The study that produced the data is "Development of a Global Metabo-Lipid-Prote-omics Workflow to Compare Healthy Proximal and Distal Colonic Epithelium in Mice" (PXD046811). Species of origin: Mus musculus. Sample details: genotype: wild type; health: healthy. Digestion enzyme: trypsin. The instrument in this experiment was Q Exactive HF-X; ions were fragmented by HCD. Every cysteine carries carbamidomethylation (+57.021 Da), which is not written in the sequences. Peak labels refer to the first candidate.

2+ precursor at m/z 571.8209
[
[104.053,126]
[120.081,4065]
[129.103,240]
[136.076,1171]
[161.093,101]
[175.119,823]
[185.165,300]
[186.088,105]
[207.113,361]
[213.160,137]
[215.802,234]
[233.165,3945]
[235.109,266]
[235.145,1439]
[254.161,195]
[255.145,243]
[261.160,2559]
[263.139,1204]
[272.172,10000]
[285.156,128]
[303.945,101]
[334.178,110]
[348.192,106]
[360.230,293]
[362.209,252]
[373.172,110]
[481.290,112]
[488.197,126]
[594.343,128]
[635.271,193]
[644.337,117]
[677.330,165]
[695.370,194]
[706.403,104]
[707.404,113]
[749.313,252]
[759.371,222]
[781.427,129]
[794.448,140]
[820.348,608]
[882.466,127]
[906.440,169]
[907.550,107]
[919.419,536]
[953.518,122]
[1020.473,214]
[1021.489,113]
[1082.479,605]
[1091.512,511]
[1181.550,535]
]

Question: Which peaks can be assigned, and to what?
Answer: 175.119 -> y1 +R; 781.427 -> y6; 882.466 -> y7 +T; 261.160 -> b2 +FL; 362.209 -> b3 +T; 794.448 -> b6 +LRY; 233.165 -> a2; 120.081 -> immonium F; 136.076 -> immonium Y

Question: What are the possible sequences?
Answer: FLTLRYSSR (high)

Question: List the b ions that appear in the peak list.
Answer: b2, b3 and b6.